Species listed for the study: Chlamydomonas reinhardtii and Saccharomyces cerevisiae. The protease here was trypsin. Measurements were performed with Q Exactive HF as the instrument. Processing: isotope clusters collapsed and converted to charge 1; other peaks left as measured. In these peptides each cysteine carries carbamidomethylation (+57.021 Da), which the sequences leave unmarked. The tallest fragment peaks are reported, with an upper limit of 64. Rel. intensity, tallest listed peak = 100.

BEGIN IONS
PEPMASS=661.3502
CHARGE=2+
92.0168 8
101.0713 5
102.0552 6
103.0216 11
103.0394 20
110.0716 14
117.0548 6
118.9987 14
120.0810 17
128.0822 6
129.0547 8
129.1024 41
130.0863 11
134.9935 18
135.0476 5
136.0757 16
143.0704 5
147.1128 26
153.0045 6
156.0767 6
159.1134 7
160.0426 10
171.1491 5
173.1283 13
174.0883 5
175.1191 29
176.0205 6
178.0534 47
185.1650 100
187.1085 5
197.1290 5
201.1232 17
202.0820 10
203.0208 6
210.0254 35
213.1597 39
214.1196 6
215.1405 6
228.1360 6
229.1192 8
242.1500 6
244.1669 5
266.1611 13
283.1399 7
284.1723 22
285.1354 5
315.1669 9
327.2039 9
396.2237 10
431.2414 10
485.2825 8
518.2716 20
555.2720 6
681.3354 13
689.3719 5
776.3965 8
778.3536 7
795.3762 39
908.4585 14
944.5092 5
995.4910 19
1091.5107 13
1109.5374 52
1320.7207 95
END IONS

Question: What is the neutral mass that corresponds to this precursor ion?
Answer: 1320.686 Da. Working: subtract the proton mass 1.00728 from the m/z, then multiply by 2.

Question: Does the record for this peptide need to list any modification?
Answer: No.

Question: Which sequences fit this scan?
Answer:
- IVNSINYSFHK, very strong, 99%

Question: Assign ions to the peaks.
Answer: 110.0716 -> imm(H); 120.0810 -> imm(F); 129.1024 -> y1-H2O; 130.0863 -> y1-NH3; 136.0757 -> imm(Y); 147.1128 -> y1; 173.1283 -> internal-SI-CO; 174.0883 -> internal-NS-CO; 185.1650 -> a2; 201.1232 -> internal-SI; 202.0820 -> internal-NS; 213.1597 -> b2; 214.1196 -> internal-VN; 228.1360 -> internal-IN; 266.1611 -> y2-H2O; 284.1723 -> y2; 285.1354 -> internal-FH; 315.1669 -> internal-NSI; 327.2039 -> b3; 396.2237 -> b4-H2O; 431.2414 -> y3; 518.2716 -> y4; 555.2720 -> y9 2+; 681.3354 -> y5; 778.3536 -> y6-NH3; 795.3762 -> y6; 908.4585 -> y7; 995.4910 -> y8; 1109.5374 -> y9

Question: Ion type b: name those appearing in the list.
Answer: b2 and b3.

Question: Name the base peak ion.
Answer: Identity of m/z 185.1650: a2 - the first 2 residues (IV), charge 1+, minus CO.